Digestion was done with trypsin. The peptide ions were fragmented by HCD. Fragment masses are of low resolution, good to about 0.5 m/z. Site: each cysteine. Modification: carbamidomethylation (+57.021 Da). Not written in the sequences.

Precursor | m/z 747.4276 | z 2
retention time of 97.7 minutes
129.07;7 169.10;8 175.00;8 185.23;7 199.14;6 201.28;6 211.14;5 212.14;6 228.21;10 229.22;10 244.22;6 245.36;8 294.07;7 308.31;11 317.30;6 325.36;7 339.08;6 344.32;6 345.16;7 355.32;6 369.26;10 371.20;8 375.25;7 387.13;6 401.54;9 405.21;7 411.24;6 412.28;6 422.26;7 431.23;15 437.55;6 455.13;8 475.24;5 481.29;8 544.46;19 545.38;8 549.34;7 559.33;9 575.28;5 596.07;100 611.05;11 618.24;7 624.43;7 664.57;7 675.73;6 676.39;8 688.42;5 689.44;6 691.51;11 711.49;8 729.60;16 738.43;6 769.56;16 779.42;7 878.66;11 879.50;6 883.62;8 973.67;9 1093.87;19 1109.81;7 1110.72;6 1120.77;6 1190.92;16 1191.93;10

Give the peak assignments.
375.25 -> y3 | 559.33 -> y5 | 769.56 -> y7 | 883.62 -> y8 | 1093.87 -> y10 | 1190.92 -> y11 | 596.07 -> y11^2 | 401.54 -> b4 | 244.22 -> y2-H2O | 245.36 -> y2-NH3 | 129.07 -> a2 | 1191.93 -> y11 isotope

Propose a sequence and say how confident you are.
GVFPPINPLPSLSR
Confidence: secure, 99%

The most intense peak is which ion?
At m/z 596.07: y11^2, corresponding to the last 11 residues (PPINPLPSLSR), charge 2+.

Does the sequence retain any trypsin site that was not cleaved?
Missed cleavages: none.

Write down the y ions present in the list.
y3, y5, y7, y8, y10 and y11.